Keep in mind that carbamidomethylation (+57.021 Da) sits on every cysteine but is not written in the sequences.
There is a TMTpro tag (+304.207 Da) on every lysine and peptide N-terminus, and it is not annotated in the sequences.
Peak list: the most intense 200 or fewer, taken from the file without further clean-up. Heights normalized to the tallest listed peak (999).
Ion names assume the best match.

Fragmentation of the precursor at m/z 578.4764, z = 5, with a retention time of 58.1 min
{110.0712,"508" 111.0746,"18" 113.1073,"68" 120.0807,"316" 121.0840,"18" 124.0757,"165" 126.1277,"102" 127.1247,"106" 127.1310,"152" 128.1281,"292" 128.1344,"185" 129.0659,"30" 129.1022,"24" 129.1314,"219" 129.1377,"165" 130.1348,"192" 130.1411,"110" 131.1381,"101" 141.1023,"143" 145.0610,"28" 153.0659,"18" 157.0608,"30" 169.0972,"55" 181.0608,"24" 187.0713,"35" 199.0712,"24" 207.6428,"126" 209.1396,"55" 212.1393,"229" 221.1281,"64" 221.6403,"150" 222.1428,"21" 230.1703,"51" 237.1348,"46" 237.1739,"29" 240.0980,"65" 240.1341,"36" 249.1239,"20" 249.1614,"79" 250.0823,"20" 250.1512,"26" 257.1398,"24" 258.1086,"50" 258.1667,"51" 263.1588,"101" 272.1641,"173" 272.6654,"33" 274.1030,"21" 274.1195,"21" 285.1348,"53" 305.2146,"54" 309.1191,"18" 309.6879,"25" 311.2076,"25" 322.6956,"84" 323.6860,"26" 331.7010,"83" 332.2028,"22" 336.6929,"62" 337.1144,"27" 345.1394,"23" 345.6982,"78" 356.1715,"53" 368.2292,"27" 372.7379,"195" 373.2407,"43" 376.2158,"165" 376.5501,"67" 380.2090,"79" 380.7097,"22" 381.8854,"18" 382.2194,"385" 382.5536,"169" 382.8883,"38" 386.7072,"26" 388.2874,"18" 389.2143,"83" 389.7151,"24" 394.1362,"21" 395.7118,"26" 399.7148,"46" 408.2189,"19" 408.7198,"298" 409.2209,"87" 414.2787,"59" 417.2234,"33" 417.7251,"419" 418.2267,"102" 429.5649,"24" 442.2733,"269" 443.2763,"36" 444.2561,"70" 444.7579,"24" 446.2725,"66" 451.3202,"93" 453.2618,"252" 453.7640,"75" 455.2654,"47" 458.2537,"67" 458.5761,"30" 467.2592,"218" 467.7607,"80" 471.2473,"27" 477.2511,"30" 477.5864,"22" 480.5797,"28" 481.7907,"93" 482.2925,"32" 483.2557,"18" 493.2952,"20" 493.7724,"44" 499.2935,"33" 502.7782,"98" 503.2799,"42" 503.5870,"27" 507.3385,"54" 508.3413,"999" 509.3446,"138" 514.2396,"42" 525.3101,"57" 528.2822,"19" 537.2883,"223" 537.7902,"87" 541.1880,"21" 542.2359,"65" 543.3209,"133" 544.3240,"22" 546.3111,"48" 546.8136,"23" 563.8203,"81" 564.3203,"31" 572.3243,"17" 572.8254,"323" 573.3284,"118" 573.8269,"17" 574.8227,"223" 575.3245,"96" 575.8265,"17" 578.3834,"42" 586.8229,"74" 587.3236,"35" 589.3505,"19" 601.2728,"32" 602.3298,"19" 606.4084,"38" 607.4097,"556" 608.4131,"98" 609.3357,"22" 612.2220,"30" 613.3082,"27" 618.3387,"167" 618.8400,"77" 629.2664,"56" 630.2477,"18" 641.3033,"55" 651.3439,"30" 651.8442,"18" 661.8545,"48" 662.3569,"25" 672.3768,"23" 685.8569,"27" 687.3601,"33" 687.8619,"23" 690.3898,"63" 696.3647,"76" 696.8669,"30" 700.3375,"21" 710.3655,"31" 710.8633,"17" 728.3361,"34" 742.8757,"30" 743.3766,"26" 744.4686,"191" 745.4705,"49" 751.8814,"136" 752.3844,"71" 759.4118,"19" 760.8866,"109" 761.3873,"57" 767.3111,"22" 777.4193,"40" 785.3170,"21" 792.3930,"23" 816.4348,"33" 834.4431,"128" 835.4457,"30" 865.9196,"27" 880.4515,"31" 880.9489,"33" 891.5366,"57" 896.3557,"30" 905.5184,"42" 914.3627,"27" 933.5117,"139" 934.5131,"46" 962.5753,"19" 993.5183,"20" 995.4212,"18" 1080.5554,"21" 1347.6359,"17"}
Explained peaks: y1 = 451.3202; y2 = 508.3413; y3 = 607.4097; y4 = 744.4686; y4(2+) = 372.7379; y5 = 891.5366; y5(2+) = 446.2725; y6 = 962.5753; y6(2+) = 481.7907; y7(2+) = 546.3111; y8(2+) = 574.8227; y9(2+) = 618.3387; y10(2+) = 661.8545; b1 = 442.2733; b1(2+) = 221.6403; b2 = 543.3209; b2(2+) = 272.1641; b3 = 690.3898; b3(2+) = 345.6982; b4 = 777.4193; b4(2+) = 389.2143; b5 = 834.4431; b5(2+) = 417.7251; b6 = 933.5117; b6(2+) = 467.2592; b7(2+) = 502.7782; b10(2+) = 700.3375; y9-18(2+) = 609.3357; y11-98(2+) = 696.3647; y12-98(2+) = 760.8866; b2-18 = 525.3101; b2-18(2+) = 263.1588; b3-18 = 672.3768; b3-18(2+) = 336.6929; b4-18 = 759.4118; b4-18(2+) = 380.2090; b5-18 = 816.4348; b5-18(2+) = 408.7198; b6-18(2+) = 458.2537; b7-18(2+) = 493.7724; b8-98(2+) = 537.2883; b9-98(2+) = 586.8229; b10-98(2+) = 651.3439; a1 = 414.2787; a6 = 905.5184; internal SG = 145.0610; internal GE = 187.0713; internal HV-28 = 209.1396; internal TF-28 = 221.1281; internal HV = 237.1348; internal GEA-18 = 240.0980; internal TF = 249.1239; internal FH-28 = 257.1398; internal GEA = 258.1086; internal SGE = 274.1030; internal FH = 285.1348; internal SGEA = 345.1394; internal AFH = 356.1715; Imm-H = 110.0712; Imm-F = 120.0807; cleaved tag = 305.2146; reporter = 126.1277; reporter = 127.1247; reporter = 127.1310; reporter = 128.1281; reporter = 128.1344; reporter = 129.1314; reporter = 129.1377; reporter = 130.1348; reporter = 130.1411; reporter = 131.1381; Imm-H 13C = 111.0746; Imm-F 13C = 121.0840; b1(2+) 13C = 222.1428; b2(2+) 13C = 272.6654; y4(2+) 13C = 373.2407; b4-18(2+) 13C = 380.7097; b4(2+) 13C = 389.7151; b5-18(2+) 13C = 409.2209; b5(2+) 13C = 418.2267; b1 13C = 443.2763; b6(2+) 13C = 467.7607; y6(2+) 13C = 482.2925; b7(2+) 13C = 503.2799; y2 13C = 509.3446; b8-98(2+) 13C = 537.7902; b2 13C = 544.3240; y7(2+) 13C = 546.8136; y8(2+) 13C = 575.3245; y8(2+) 13C2 = 575.8265; b9-98(2+) 13C = 587.3236; y3 13C = 608.4131; y9(2+) 13C = 618.8400; b10-98(2+) 13C = 651.8442; y10(2+) 13C = 662.3569; y11-98(2+) 13C = 696.8669; y4 13C = 745.4705; y12-98(2+) 13C = 761.3873; b5 13C = 835.4457; b6 13C = 934.5131
Top hit: HTFSGVAS(+79.97)VES(+79.97)SSGEAFHVGK
Est. probability: 85%
Close rivals: HTFSGVAS(+79.97)VESS(+79.97)SGEAFHVGK (prob. 15%)
The site of the modification is ambiguous.
Calculated mass: 2887.3440 Da
Explained intensity: 67%
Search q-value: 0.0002
Protein's organism: Bos taurus
Precursor neutral mass: 2887.346 Da

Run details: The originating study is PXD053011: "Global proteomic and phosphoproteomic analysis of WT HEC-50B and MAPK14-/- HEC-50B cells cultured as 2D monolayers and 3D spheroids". The sample under study is from Homo sapiens. For digestion, trypsin was used. The mass spectrometer used was Orbitrap Exploris 480, with HCD as the fragmentation method.